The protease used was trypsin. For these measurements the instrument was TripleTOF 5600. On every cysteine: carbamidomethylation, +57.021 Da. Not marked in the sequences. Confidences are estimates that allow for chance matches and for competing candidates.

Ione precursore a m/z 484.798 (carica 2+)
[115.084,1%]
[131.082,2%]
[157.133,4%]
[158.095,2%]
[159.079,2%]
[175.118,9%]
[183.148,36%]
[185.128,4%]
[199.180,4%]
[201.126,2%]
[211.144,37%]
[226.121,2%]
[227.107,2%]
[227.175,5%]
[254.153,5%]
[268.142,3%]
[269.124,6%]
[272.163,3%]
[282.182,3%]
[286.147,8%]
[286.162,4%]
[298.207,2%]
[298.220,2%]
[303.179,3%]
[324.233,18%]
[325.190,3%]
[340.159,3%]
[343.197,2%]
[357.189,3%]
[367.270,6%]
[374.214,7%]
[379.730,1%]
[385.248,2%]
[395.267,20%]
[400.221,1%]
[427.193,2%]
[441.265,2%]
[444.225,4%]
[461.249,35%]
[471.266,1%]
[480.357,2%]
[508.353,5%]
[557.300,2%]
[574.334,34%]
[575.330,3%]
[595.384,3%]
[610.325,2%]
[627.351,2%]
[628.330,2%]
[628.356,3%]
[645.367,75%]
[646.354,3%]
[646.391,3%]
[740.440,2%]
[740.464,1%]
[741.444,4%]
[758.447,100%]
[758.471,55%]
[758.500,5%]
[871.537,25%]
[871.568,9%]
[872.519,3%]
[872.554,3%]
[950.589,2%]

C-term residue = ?
Arginine, written R.

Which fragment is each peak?
175.118  y1+
303.179  y2+
374.214  y3+
461.249  y4+
574.334  y5+
645.367  y6+
758.447  y7+
379.730  y7++
871.537  y8+
211.144  b2+
324.233  b3+
395.267  b4+
508.353  b5+
595.384  b6+
158.095  y1-NH3+
286.147  y2-NH3+
357.189  y3-NH3+
444.225  y4-NH3+
557.300  y5-NH3+
627.351  y6-H2O+
628.330  y6-NH3+
740.440  y7-H2O+
183.148  a2+
367.270  a4+
480.357  a5+
131.082  int(SA-CO)
157.133  int(LA-CO)
159.079  int(SA)
185.128  int(LA)
199.180  int(LL-CO)
201.126  int(IS)
227.175  int(LL)
254.153  int(AIS-H2O)
272.163  int(AIS)
343.197  int(AISA)
385.248  int(LAIS)
400.221  int(ISAQ)

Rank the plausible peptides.
PLLAISAQR [0.99]

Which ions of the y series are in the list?
y1, y2, y3, y4, y5, y6, y7 and y8.